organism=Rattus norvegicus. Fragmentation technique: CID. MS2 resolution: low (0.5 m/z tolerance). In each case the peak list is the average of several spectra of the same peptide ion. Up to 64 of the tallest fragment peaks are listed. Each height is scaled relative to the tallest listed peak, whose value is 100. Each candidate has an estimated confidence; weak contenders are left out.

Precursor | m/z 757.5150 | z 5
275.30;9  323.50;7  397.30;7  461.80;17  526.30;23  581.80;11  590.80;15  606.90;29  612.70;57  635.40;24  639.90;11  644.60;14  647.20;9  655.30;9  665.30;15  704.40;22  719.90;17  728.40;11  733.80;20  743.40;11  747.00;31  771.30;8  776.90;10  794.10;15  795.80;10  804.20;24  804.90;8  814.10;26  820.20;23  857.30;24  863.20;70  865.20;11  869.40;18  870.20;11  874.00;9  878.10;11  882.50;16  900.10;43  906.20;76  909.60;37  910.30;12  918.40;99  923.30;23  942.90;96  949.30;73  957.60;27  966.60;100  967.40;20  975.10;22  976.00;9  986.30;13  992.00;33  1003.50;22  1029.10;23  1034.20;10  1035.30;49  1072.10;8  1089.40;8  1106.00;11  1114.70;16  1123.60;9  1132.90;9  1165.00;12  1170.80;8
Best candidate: Q[Gln->pyro-Glu]EAHSEEEEEEEEGHGLPM[Oxidation]SLEDEEEEEKDKK 95%
Chemical formula: C153H231N39O71S
Monoisotopic mass: 3782.5385 Da
Share of listed intensity explained: 19%
Bonds covered: 9 of 31
What each peak is:
275.30;9 [y2]  323.50;7 [none]  397.30;7 [none]  461.80;17 [none]  526.30;23 [none]  581.80;11 [none]  590.80;15 [none]  606.90;29 [none]  612.70;57 [none]  635.40;24 [none]  639.90;11 [y10++]  644.60;14 [none]  647.20;9 [y5 or b6-H2O]  655.30;9 [none]  665.30;15 [b6]  704.40;22 [y11++]  719.90;17 [none]  728.40;11 [none]  733.80;20 [none]  743.40;11 [none]  747.00;31 [none]  771.30;8 [none]  776.90;10 [none]  794.10;15 [b7]  795.80;10 [none]  804.20;24 [none]  804.90;8 [none]  814.10;26 [none]  820.20;23 [none]  857.30;24 [none]  863.20;70 [none]  865.20;11 [none]  869.40;18 [none]  870.20;11 [none]  874.00;9 [none]  878.10;11 [y14++]  882.50;16 [none]  900.10;43 [none]  906.20;76 [none]  909.60;37 [none]  910.30;12 [b16++]  918.40;99 [none]  923.30;23 [b8]  942.90;96 [none]  949.30;73 [none]  957.60;27 [none]  966.60;100 [b17++]  967.40;20 [none]  975.10;22 [none]  976.00;9 [none]  986.30;13 [none]  992.00;33 [none]  1003.50;22 [none]  1029.10;23 [none]  1034.20;10 [none]  1035.30;49 [b9-NH3]  1072.10;8 [none]  1089.40;8 [b19++ or b28+++]  1106.00;11 [none]  1114.70;16 [none]  1123.60;9 [b20-H2O++]  1132.90;9 [none]  1165.00;12 [none]  1170.80;8 [none]